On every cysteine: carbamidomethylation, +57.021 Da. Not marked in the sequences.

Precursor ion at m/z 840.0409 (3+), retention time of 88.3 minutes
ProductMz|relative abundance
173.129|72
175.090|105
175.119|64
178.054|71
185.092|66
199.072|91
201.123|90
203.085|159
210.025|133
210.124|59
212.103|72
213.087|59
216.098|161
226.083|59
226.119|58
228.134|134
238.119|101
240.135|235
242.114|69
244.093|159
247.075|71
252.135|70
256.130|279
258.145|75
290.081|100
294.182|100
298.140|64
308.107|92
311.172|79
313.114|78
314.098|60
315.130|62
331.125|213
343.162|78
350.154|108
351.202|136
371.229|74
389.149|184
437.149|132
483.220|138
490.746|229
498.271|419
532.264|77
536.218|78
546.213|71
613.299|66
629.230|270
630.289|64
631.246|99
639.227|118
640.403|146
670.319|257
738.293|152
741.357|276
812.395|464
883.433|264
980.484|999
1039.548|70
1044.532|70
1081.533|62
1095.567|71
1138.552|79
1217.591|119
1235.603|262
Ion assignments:
980.484 → y10
812.395 → y8
498.271 → y4
256.130 → internal PGT
741.357 → y7
883.433 → y9
1235.603 → y13
670.319 → y6
240.135 → internal PAA
490.746 → y10(2+)
331.125 → internal SQD
389.149 → internal CEV
216.098 → internal SQ
244.093 → internal QD
203.085 → b2
738.293 → b6
483.220 → internal PAAAGD
351.202 → y3
437.149 → internal FCE
1217.591 → y13-18
639.227 → b5
350.154 → b3
175.090 → a2
238.119 → internal PGT-18
290.081 → internal CE
294.182 → y2
308.107 → internal FC
311.172 → internal PAAA
1138.552 → y12
536.218 → internal FCEV
343.162 → internal SPGT
313.114 → internal SQD-18
532.264 → y11-18(2+)
242.114 → internal SPG
613.299 → y5
185.092 → internal SP
315.130 → internal AAGD
1081.533 → y11
Shortlist:
  MAFCEVSQDQSPGTPAAAGDFGFK, confident, 99%
PTMs: only the fixed ones | Formula: C109H160N28O37S2 | Calculated monoisotopic mass: 2517.0941 Da | Explained intensity: 75% | Cleavages seen: 16 of 23 | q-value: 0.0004 | Precursor neutral mass: 2517.101 Da | Stretches of unproven order: M1-A2, C4-E5, S7-S11, F23-K24

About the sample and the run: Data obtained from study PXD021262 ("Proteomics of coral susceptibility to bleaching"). Sample details: organism: Montipora capitata; material: coral tissue and skeletal matrix. Protease for the digest: trypsin. How were the spectra acquired? On Q Exactive, using HCD.